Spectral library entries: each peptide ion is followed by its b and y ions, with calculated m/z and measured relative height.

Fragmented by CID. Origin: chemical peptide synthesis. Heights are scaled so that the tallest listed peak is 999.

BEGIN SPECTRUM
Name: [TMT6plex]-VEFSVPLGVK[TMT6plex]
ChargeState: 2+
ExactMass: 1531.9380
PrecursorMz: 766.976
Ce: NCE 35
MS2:
* 329.239 = 90 b1+
* 376.276 = 170 y1+
* 458.281 = 210 b2+
* 475.344 = 40 y2+
* 532.366 = 170 y3+
* 605.350 = 150 b3+
* 645.450 = 40 y4+
* 692.382 = 390 b4+
* 742.502 = 999 y5+
* 791.450 = 440 b5+
* 841.571 = 110 y6+
* 888.503 = 20 b6+
* 928.603 = 140 y7+
* 1001.587 = 70 b7+
* 1058.608 = 60 b8+
* 1075.671 = 160 y8+
* 1157.677 = 90 b9+
* 1204.714 = 160 y9+
END SPECTRUM

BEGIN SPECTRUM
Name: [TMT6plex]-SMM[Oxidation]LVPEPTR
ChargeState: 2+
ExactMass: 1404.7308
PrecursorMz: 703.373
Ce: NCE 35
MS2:
* 276.167 = 30 y2+
* 317.202 = 130 b1+
* 349.695 = 10 y6++
* 373.219 = 999 y3+
* 448.243 = 150 b2+
* 479.755 = 10 y8++
* 502.262 = 30 y4+
* 595.278 = 130 b3+
* 599.315 = 719 y5+
* 708.362 = 140 b4+
* 807.431 = 729 b5+
* 811.467 = 150 y7+
* 904.483 = 20 b6+
* 958.503 = 70 y8+
* 1033.526 = 589 b7+
* 1089.543 = 70 y9+
* 1130.579 = 30 b8+
* 1231.626 = 110 b9+
END SPECTRUM

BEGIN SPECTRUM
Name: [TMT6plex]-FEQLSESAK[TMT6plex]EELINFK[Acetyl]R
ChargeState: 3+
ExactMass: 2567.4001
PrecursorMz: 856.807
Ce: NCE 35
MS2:
* 345.224 = 70 y2+
* 360.214 = 20 y5++
* 377.239 = 220 b1+
* 416.756 = 10 y6++
* 481.277 = 20 y7++
* 492.293 = 70 y3+
* 506.281 = 260 b2+
* 606.336 = 270 y4+
* 634.340 = 410 b3+
* 719.420 = 340 y5+
* 724.427 = 200 y9++
* 739.916 = 440 b9++
* 747.424 = 310 b4+
* 759.946 = 270 y10++
* 803.462 = 879 y11++
* 804.438 = 689 b10++
* 832.504 = 490 y6+
* 834.456 = 999 b5+
* 867.983 = 50 y12++
* 868.959 = 460 b11++
* 911.499 = 549 y13++
* 925.501 = 729 b12++
* 961.547 = 320 y7+
* 963.498 = 290 b6+
* 968.041 = 280 y14++
* 982.043 = 340 b13++
* 1032.070 = 270 y15++
* 1039.065 = 370 b14++
* 1050.531 = 110 b7+
* 1090.589 = 280 y8+
* 1096.592 = 579 y16++
* 1112.599 = 400 b15++
* 1121.568 = 400 b8+
* 1197.651 = 779 b16++
* 1447.847 = 50 y9+
* 1478.826 = 30 b9+
* 1518.884 = 30 y10+
* 1605.916 = 30 y11+
* 1607.868 = 10 b10+
* 1734.959 = 10 y12+
* 1736.911 = 10 b11+
* 1821.991 = 30 y13+
END SPECTRUM

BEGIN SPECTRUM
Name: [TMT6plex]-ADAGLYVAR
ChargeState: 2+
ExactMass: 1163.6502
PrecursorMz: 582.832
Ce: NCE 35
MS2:
* 175.119 = 90 y1+
* 246.156 = 20 y2+
* 301.207 = 100 b1+
* 345.224 = 30 y3+
* 416.234 = 879 b2+
* 487.271 = 60 b3+
* 508.288 = 50 y4+
* 544.293 = 110 b4+
* 621.372 = 20 y5+
* 657.377 = 480 b5+
* 678.393 = 110 y6+
* 749.430 = 999 y7+
* 820.440 = 569 b6+
* 864.457 = 190 y8+
* 919.509 = 310 b7+
* 990.546 = 250 b8+
END SPECTRUM

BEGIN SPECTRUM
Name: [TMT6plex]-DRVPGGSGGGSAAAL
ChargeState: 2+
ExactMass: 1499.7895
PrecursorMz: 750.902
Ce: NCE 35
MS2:
* 345.197 = 60 b1+
* 478.262 = 10 b8++
* 501.298 = 70 b2+
* 506.772 = 20 b9++
* 535.283 = 40 b10++
* 578.799 = 150 b11++
* 600.367 = 270 b3+
* 614.318 = 629 b12++
* 649.836 = 999 b13++
* 685.355 = 769 b14++
* 811.462 = 20 b6+
* 898.494 = 10 b7+
* 901.437 = 100 y12+
* 955.516 = 20 b8+
* 1000.506 = 10 y13+
* 1012.537 = 20 b9+
* 1069.559 = 20 b10+
* 1156.591 = 100 b11+
* 1227.628 = 30 b12+
* 1298.665 = 20 b13+
END SPECTRUM

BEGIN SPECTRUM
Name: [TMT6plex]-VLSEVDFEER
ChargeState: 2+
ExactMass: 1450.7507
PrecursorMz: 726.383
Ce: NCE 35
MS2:
* 304.162 = 290 y2+
* 329.239 = 170 b1+
* 433.204 = 10 y3+
* 442.323 = 120 b2+
* 529.355 = 60 b3+
* 580.273 = 939 y4+
* 658.397 = 180 b4+
* 695.299 = 40 y5+
* 757.466 = 120 b5+
* 794.368 = 120 y6+
* 872.493 = 999 b6+
* 923.411 = 40 y7+
* 1010.443 = 180 y8+
* 1019.561 = 90 b7+
* 1123.527 = 300 y9+
* 1148.604 = 360 b8+
* 1277.646 = 140 b9+
END SPECTRUM

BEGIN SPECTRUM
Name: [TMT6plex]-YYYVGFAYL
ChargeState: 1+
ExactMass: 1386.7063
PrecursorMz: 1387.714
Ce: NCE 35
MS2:
* 393.234 = 70 b1+
* 556.297 = 440 b2+
* 719.360 = 779 b3+
* 818.429 = 779 b4+
* 832.424 = 10 y7+
* 875.450 = 549 b5+
* 995.487 = 689 y8+
* 1022.518 = 659 b6+
* 1093.556 = 999 b7+
* 1256.619 = 280 b8+
END SPECTRUM

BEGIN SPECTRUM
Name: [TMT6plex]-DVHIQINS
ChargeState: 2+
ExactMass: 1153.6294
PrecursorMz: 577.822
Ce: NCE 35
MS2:
* 220.093 = 20 y2+
* 333.177 = 50 y3+
* 345.197 = 70 b1+
* 347.708 = 50 b4++
* 356.193 = 50 y6++
* 411.737 = 689 b5++
* 444.266 = 90 b2+
* 461.235 = 70 y4+
* 468.279 = 639 b6++
* 525.301 = 999 b7++
* 581.324 = 40 b3+
* 694.409 = 300 b4+
* 711.378 = 20 y6+
* 810.447 = 20 y7+
* 822.467 = 190 b5+
* 935.551 = 40 b6+
END SPECTRUM

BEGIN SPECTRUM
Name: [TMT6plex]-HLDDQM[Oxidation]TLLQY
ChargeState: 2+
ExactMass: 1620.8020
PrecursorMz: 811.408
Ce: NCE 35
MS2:
* 310.140 = 30 y2+
* 423.224 = 30 y3+
* 480.313 = 10 b2+
* 493.234 = 30 b6++
* 543.758 = 100 b7++
* 595.340 = 20 b3+
* 600.300 = 270 b8++
* 637.356 = 10 y5+
* 656.842 = 290 b9++
* 710.367 = 40 b4+
* 720.871 = 999 b10++
* 784.391 = 10 y6+
* 838.426 = 20 b5+
* 912.450 = 10 y7+
* 985.461 = 40 b6+
* 1086.509 = 40 b7+
* 1199.593 = 150 b8+
* 1312.677 = 240 b9+
END SPECTRUM

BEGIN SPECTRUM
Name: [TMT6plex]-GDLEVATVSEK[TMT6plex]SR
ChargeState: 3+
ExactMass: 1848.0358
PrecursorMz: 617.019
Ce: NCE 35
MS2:
* 262.151 = 29 y2+
* 287.192 = 29 b1+
* 310.208 = 257 y3++
* 402.219 = 599 b2+
* 418.245 = 86 y5++
* 467.780 = 114 y6++
* 515.303 = 171 b3+
* 518.303 = 114 y7++
* 553.822 = 143 y8++
* 603.356 = 856 y9++
* 619.409 = 29 y3+
* 644.345 = 970 b4+
* 667.878 = 143 y10++
* 724.420 = 999 y11++
* 743.414 = 457 b5+
* 748.451 = 86 y4+
* 781.933 = 114 y12++
* 794.453 = 257 b11++
* 814.451 = 314 b6+
* 835.484 = 342 y5+
* 837.969 = 571 b12++
* 915.498 = 143 b7+
* 934.552 = 114 y6+
* 1014.567 = 29 b8+
* 1035.600 = 143 y7+
* 1106.637 = 114 y8+
* 1205.705 = 29 y9+
* 1230.641 = 57 b10+
END SPECTRUM

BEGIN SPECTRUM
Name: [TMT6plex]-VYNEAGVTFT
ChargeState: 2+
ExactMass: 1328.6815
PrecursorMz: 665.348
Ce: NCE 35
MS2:
* 267.134 = 94 y2+
* 368.182 = 219 y3+
* 524.271 = 62 y5+
* 595.309 = 62 y6+
* 606.345 = 250 b3+
* 735.387 = 62 b4+
* 806.425 = 94 b5+
* 838.394 = 62 y8+
* 863.446 = 94 b6+
* 962.514 = 999 b7+
* 1063.562 = 312 b8+
END SPECTRUM

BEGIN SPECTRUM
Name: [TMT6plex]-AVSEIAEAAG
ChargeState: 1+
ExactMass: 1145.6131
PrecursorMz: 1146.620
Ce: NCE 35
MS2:
* 400.276 = 60 b2+
* 487.308 = 50 b3+
* 616.350 = 310 b4+
* 729.434 = 380 b5+
* 800.472 = 370 b6+
* 929.514 = 779 b7+
* 1000.551 = 999 b8+
* 1071.588 = 899 b9+
END SPECTRUM

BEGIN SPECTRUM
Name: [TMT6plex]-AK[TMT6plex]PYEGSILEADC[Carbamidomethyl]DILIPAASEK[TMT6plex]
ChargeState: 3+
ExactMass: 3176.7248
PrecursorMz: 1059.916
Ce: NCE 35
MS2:
* 376.276 = 20 y1+
* 416.242 = 10 y6++
* 505.318 = 10 y2+
* 592.350 = 20 y3+
* 652.884 = 20 b8++
* 658.465 = 20 b2+
* 663.387 = 10 y4+
* 709.426 = 20 b9++
* 734.425 = 10 y5+
* 773.948 = 50 b10++
* 809.466 = 50 b11++
* 831.477 = 609 y6+
* 866.980 = 90 b12++
* 944.561 = 100 y7+
* 946.995 = 20 b13++
* 1004.509 = 240 b14++
* 1037.551 = 10 y17++
* 1117.593 = 519 b16++
* 1170.729 = 20 y9+
* 1174.135 = 999 b17++
* 1258.180 = 10 b19++
* 1285.756 = 10 y10+
* 1293.698 = 20 b20++
* 1304.761 = 10 b8+
* 1445.787 = 10 y11+
* 1546.888 = 10 b10+
* 1560.814 = 10 y12+
END SPECTRUM